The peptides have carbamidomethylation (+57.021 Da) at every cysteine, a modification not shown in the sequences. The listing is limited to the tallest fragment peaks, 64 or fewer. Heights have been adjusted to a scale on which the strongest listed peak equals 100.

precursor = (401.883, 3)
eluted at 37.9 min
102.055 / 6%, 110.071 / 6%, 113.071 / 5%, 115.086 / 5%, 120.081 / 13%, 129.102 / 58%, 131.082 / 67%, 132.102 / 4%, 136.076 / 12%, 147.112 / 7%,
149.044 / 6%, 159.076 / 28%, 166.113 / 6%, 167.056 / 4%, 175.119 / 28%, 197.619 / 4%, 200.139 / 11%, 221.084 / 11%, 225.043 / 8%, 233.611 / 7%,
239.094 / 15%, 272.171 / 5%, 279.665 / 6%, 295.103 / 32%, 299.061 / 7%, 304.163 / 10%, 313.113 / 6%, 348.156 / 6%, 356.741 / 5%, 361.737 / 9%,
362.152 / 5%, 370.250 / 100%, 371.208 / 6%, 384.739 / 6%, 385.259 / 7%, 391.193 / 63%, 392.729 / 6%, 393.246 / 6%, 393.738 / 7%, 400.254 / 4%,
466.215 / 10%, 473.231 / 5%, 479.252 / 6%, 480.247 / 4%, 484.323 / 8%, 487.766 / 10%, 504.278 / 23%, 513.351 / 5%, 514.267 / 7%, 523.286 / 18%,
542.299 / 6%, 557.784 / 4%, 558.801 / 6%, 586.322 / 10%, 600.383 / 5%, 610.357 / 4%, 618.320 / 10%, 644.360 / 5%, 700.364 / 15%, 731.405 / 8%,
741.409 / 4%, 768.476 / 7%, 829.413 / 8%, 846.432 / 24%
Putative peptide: SAAKDLNISER
Confidence: firm, 99%
Alternatives: nothing close
Theoretical neutral mass: 1202.6255 Da
Intensity explained: 44%
Backbone bonds with an ion: 10 of 10
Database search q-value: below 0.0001
Residues whose order the peaks leave open: none
Matched peaks: 102.06: Imm-E, 131.08: a2, 159.08: b2, 175.12: y1, 200.14: internal-AK, 304.16: y2, 391.19: y3, 473.23: b5, 479.25: y8-NH3++, 487.77: y8++, 504.28: y4, 523.29: y9++, 558.80: y10++, 586.32: b6, 618.32: y5, 700.36: b7, 731.41: y6, 829.41: y7-NH3, 846.43: y7
Likely interfering peptide: GRHDPCVLPR [z=3] - 272.17: y2, 466.22: b4, 484.32: y4, 644.36: y5, 741.41: y6

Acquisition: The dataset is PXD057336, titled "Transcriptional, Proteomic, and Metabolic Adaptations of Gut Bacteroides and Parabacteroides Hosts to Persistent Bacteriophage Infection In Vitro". Digestion was done with trypsin. These are HCD spectra acquired on Orbitrap Exploris 480.